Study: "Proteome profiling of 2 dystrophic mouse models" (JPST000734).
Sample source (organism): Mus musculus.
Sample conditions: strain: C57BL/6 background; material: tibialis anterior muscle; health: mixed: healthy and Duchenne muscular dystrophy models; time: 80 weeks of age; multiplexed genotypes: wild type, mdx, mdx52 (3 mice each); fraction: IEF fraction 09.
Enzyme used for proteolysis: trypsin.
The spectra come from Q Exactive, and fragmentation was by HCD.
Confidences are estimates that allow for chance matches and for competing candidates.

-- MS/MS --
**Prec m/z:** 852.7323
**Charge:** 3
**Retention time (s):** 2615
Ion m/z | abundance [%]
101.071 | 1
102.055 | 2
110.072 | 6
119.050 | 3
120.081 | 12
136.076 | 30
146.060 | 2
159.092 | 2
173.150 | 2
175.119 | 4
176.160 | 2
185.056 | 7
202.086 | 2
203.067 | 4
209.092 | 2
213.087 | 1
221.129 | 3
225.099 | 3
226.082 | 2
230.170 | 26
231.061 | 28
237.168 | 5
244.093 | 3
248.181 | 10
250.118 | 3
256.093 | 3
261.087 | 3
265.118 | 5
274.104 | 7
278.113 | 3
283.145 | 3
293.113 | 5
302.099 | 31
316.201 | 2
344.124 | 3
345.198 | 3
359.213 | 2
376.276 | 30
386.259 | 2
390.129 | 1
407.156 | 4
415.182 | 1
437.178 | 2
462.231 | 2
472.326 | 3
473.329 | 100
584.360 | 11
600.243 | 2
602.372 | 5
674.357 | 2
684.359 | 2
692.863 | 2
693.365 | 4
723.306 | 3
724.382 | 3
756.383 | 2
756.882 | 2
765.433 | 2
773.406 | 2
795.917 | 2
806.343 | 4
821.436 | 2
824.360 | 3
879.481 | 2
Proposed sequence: DDALPDSHSAQTFYENYEPK[+229.1629]
Probability: 0.90
Alternatives: none
Error: +3.7 ppm
Share of listed intensity explained: 78%
Backbone bonds with an ion: 8 of 19
From protein: Phosphorylase b kinase gamma catalytic chain, skeletal muscle/heart isoform (Phkg1, P07934)
Order taken from the database: P5-E15
Annotated peaks: 101.071 is Q immonium, 102.055 is E immonium, 110.072 is H immonium, 120.081 is F immonium, 136.076 is Y immonium, 203.067 is a2, 213.087 is int PD, 225.099 is int SH, 226.082 is int EN-18, 230.170 is tag ion, 231.061 is b2, 237.168 is y2^2, 244.093 is int EN, 250.118 is int NY-28, 265.118 is int YE-28, 274.104 is a3, 278.113 is int NY, 293.113 is int YE, 302.099 is b3, 376.276 is y1, 407.156 is int YEN, 415.182 is b4, 437.178 is int PDSH, 473.329 is y2, 584.360 is y3-18, 602.372 is y3, 765.433 is y4, 879.481 is y5